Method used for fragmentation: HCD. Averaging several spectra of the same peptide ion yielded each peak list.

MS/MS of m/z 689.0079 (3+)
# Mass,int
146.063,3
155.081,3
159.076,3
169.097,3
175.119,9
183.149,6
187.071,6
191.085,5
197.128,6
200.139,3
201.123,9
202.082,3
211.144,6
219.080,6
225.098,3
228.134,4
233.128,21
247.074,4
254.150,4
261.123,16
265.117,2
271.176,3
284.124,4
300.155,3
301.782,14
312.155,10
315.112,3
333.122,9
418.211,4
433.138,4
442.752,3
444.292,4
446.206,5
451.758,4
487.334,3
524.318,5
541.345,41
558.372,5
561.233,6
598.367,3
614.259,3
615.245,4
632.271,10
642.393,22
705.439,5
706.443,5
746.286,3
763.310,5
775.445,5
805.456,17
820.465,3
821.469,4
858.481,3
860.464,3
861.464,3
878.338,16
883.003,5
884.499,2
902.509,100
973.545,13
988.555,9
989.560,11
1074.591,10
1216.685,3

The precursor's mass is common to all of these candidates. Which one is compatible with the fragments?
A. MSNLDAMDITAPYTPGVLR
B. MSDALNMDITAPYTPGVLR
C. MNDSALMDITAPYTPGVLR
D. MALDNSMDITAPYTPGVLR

Pick A, MSNLDAMDITAPYTPGVLR. How many b and y ions does each candidate match? 17 for A, 14 for B, 13 for C and 13 for D.

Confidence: high
Ions assigned:
int. PG 155.081
int. DA-CO 159.076
int. AP 169.097
y1 175.119
int. DA 187.071
a2 191.085
int. NL-CO 200.139
int. SN 202.082
b2 219.080
int. NL 228.134
int. PY-CO 233.128
int. MD 247.074
int. PGV 254.150
int. PY 261.123
int. YT 265.117
y5++ 271.176
int. LDA 300.155
b3-H2O 315.112
b3 333.122
a4 418.211
int. DAMD 433.138
y8-H2O++ 442.752
y4 444.292
b4 446.206
y8++ 451.758
y5-NH3 524.318
y5 541.345
b5 561.233
b6-H2O 614.259
b6-NH3 615.245
b6 632.271
y6 642.393
b7-NH3 746.286
b7 763.310
y7 805.456
b8 878.338
y8-H2O 884.499
y8 902.509
y9 973.545
y10 1074.591